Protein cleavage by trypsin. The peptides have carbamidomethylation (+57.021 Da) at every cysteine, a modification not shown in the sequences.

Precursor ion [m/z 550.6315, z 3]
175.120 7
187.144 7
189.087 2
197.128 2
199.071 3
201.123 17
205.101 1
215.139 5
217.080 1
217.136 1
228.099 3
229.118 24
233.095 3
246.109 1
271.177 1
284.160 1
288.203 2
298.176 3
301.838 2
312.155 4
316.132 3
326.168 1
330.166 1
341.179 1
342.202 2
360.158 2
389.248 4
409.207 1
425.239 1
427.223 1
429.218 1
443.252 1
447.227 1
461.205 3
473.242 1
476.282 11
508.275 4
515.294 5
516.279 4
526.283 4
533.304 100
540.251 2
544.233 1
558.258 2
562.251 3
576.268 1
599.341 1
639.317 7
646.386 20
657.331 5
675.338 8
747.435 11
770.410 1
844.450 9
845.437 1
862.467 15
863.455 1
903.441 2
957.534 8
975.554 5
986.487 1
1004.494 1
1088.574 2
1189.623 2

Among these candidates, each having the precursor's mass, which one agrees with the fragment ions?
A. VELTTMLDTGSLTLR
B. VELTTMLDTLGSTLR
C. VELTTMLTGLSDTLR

Candidate B. A count of matched b and y ions gives 13 for A, 15 for B and 9 for C.

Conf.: confident, 99%
Fragment annotation: 175.120 y_1 | 288.203 y_2 | 389.248 y_3 | 476.282 y_4 | 533.304 y_5 | 646.386 y_6 | 747.435 y_7 | 862.467 y_8 | 975.554 y_9 | 229.118 b_2 | 342.202 b_3 | 443.252 b_4 | 675.338 b_6 | 903.441 b_8 | 1004.494 b_9 | 271.177 y_2-NH3 | 515.294 y_5-H2O | 516.279 y_5-NH3 | 844.450 y_8-H2O | 845.437 y_8-NH3 | 957.534 y_9-H2O | 1088.574 y_10-H2O | 1189.623 y_11-H2O | 425.239 b_4-H2O | 526.283 b_5-H2O | 657.331 b_6-H2O | 770.410 b_7-H2O | 986.487 b_9-H2O | 201.123 a_2 | 187.144 int(LT-CO) | 189.087 int(ST) | 197.128 int(LT-H2O) | 199.071 int(DT-H2O) | 205.101 int(TM-CO) | 215.139 int(LT) | 217.080 int(DT) | 228.099 int(GST-H2O) | 233.095 int(TM) | 246.109 int(GST) | 312.155 int(LDT-H2O) | 330.166 int(LDT) | 360.158 int(MLD) | 447.227 int(LTTM) | 461.205 int(TMLD)